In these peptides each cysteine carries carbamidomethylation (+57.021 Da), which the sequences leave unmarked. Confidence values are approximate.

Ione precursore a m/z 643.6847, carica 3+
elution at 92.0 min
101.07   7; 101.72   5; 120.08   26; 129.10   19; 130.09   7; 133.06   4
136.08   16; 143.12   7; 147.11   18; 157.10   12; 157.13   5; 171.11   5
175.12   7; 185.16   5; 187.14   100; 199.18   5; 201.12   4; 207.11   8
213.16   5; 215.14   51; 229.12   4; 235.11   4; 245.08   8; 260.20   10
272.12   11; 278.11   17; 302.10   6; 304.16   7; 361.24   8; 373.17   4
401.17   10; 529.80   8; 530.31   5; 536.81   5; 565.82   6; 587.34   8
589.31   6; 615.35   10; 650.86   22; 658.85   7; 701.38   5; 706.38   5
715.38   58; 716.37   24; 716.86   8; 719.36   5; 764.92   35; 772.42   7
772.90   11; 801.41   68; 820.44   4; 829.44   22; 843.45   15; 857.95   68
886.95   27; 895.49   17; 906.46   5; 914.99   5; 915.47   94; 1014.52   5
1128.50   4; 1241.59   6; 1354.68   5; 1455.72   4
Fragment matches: 129.10 y1-H2O, 130.09 y1-NH3, 147.11 y1, 187.14 a2, 215.14 b2, 260.20 y2, 361.24 y3, 536.81 y9^2, 658.85 y11^2, 719.36 b13-H2O^2, 772.90 y13^2, 801.41 y14^2, 857.95 y15^2, 1241.59 b11-H2O, 1455.72 b13
Top candidate: TLIGIDEDDRMPVLTLK 99%
Calculated monoisotopic mass: 1928.0289 Da
Error: +1.8 ppm
Bonds covered: 9 of 16
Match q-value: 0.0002
Source protein: Signal peptide peptidase SppA (sppA, A0A414L490)
Location: 272-288
Organism: Bacteroides intestinalis
Neutral mass: 1928.032 Da
Order not fixed by the main ion series: T1-L2, I5-D6, E7-D8, D9-V13
Probably co-isolated: AYNDFSQFIAANPTLEK, 3+, precursor 643.65. Ions: 235.11 b2, 587.34 y5, 701.38 y6, 772.42 y7, 843.45 y8

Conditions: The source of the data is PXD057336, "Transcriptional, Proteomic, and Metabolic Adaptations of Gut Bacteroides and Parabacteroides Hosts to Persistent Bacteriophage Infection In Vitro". Peptides were produced with trypsin as the protease. MS instrument: Orbitrap Exploris 480 | fragmentation: HCD.